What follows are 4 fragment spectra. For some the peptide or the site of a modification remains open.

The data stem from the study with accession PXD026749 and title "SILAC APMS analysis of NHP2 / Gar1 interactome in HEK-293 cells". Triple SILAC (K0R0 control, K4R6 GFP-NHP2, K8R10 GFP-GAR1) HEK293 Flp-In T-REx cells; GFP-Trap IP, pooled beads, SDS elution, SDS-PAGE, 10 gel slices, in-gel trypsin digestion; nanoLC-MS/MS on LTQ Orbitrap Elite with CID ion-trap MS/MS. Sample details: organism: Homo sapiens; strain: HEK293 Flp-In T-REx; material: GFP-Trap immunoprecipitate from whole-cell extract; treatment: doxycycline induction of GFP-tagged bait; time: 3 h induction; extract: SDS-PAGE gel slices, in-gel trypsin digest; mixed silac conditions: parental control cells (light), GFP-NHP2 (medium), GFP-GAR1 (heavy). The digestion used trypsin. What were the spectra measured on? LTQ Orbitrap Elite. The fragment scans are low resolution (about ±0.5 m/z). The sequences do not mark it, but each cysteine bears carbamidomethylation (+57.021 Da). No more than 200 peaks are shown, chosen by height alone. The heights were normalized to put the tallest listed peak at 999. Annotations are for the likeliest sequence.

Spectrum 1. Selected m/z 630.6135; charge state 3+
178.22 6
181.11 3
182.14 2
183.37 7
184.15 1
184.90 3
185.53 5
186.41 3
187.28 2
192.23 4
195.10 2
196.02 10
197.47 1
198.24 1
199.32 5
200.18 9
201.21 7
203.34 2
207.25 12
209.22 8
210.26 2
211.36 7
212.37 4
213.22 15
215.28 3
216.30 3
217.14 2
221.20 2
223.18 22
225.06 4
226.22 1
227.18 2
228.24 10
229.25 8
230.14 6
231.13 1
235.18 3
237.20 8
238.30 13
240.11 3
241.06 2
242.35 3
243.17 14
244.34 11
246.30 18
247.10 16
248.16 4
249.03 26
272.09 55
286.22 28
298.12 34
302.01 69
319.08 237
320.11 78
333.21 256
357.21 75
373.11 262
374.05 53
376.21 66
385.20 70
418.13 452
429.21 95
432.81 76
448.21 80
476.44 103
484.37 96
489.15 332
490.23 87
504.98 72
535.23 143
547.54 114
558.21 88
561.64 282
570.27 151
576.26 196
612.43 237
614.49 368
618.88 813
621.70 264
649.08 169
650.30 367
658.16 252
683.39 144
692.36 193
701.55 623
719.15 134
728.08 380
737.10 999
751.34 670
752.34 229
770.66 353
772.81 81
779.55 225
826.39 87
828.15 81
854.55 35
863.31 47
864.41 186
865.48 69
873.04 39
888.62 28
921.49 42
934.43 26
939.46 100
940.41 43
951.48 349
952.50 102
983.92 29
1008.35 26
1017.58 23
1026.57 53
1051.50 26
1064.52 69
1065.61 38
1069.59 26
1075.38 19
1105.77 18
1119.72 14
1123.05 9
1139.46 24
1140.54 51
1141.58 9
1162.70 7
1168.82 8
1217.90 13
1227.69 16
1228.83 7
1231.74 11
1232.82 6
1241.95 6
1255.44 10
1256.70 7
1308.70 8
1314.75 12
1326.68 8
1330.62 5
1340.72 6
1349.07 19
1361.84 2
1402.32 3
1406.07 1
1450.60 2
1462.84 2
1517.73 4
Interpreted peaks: no assignments
Candidates: unassigned

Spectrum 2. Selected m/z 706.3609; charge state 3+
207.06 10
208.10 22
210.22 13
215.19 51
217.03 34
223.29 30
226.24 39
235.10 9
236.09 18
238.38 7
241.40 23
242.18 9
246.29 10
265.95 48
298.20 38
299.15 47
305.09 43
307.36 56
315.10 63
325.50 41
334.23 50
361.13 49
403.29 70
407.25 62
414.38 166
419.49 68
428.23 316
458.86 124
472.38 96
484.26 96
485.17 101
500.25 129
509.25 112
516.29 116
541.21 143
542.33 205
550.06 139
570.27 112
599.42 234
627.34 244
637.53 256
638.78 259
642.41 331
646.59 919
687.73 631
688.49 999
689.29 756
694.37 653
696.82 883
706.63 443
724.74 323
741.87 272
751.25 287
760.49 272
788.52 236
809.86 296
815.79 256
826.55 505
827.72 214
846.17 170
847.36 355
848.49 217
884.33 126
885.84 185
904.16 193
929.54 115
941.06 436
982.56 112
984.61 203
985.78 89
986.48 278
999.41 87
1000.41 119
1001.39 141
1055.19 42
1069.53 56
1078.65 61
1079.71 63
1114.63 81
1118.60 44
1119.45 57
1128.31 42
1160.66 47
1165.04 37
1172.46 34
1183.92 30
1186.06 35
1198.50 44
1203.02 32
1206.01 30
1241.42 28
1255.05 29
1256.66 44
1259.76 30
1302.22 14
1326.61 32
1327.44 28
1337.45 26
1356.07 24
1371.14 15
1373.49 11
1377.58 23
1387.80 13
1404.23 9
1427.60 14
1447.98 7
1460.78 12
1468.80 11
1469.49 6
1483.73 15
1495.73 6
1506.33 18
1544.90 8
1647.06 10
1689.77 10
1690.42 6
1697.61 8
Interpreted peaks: [(428.23, "y(4)"), (542.33, "y(5)"), (458.86, "y(8)++"), (646.59, "y(13)++"), (809.86, "y(17)++"), (500.25, "b(4)"), (599.42, "b(5)"), (826.55, "b(8)"), (1000.41, "b(10)"), (1114.63, "b(12)"), (788.52, "b(16)++"), (929.54, "b(19)++"), (982.56, "b(10)-H2O"), (472.38, "a(4)"), (637.53, "y(6)-H2O or y(13)-H2O++"), (986.48, "y(9)-NH3 or b(20)++"), (827.72, "b(8) M+1")]
Candidates:
- ALEWVGGISSGGSTCLNPALK 55%

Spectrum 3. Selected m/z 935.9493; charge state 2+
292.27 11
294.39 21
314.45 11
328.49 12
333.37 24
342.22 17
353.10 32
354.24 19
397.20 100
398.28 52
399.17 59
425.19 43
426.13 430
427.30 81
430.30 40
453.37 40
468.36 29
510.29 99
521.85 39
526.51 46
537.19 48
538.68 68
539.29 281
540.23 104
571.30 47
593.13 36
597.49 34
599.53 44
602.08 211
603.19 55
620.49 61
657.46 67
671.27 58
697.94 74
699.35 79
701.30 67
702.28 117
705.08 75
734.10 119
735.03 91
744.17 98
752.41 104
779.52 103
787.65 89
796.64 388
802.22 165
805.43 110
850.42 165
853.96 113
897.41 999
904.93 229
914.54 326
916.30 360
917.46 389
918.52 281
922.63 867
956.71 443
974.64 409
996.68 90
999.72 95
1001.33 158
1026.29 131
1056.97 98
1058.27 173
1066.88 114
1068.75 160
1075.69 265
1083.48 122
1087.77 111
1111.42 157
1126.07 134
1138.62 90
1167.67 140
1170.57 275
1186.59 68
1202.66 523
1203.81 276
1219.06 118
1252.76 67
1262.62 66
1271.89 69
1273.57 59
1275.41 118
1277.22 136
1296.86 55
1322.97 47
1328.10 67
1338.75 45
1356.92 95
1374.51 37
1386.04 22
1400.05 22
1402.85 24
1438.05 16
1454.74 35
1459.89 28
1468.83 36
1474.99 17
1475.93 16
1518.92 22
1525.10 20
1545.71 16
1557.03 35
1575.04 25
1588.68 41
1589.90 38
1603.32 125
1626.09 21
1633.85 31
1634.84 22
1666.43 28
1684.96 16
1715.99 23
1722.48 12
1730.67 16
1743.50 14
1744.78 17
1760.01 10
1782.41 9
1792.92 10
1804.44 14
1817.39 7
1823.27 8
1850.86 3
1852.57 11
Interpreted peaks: [(699.35, "y(6)"), (796.64, "y(7)"), (897.41, "y(8)"), (996.68, "y(9)"), (1083.48, "y(10)"), (1170.57, "y(11)"), (1356.92, "y(13)"), (701.30, "b(7)"), (974.64, "b(10)"), (1075.69, "b(11)"), (1588.68, "b(16)"), (1338.75, "y(13)-H2O"), (956.71, "b(10)-H2O")]
Candidates:
- SQVSLSVSSVTPEDTATY 99%
Elemental formula: C79H127N19O33
Stretches of unproven order: S1-L5, S6-V7, E13-A16, T17-Y18

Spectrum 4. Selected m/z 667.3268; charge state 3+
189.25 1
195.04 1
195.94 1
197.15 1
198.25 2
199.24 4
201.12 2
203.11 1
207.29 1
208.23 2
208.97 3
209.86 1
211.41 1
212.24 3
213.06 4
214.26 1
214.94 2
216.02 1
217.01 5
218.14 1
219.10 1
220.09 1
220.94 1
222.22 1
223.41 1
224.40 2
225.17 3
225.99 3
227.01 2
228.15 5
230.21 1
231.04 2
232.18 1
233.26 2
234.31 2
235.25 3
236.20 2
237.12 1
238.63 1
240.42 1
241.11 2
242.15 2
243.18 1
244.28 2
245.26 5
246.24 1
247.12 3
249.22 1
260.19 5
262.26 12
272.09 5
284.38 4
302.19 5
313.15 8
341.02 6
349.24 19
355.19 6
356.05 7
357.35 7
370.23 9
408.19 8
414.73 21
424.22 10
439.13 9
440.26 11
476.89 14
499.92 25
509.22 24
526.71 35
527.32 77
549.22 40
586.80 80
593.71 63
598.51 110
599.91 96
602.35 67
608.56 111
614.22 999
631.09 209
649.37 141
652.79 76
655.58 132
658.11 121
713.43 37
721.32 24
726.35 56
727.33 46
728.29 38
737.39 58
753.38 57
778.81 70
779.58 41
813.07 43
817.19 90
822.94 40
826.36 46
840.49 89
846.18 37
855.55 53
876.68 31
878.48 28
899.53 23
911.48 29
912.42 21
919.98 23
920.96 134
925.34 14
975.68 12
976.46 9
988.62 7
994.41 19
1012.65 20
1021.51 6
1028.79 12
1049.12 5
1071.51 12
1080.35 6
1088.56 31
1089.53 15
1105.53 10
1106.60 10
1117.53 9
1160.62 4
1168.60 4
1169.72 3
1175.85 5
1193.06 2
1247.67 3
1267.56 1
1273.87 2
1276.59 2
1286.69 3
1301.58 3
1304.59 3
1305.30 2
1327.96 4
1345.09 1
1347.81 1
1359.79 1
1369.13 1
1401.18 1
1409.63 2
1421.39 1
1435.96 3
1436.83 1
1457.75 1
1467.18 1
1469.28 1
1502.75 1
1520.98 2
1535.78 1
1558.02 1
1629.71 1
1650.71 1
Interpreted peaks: [(549.22, "y(5)"), (753.38, "y(7)"), (840.49, "y(8)"), (911.48, "y(9)"), (1012.65, "y(10)"), (586.80, "y(11)++"), (737.39, "y(14)++"), (527.32, "b(5)"), (614.22, "b(6)"), (652.79, "b(13)++"), (726.35, "b(14)++"), (826.36, "b(16)++"), (899.53, "y(17)-H2O++"), (509.22, "b(5)-H2O"), (817.19, "b(16)-H2O++"), (912.42, "y(9) M+1")]
Candidates:
- PSQTLSLTCTASGFSLSDK 99%
Elemental formula: C84H138N22O32S
Stretches of unproven order: P1-L5, L7-T8, S15-L16, S17-K19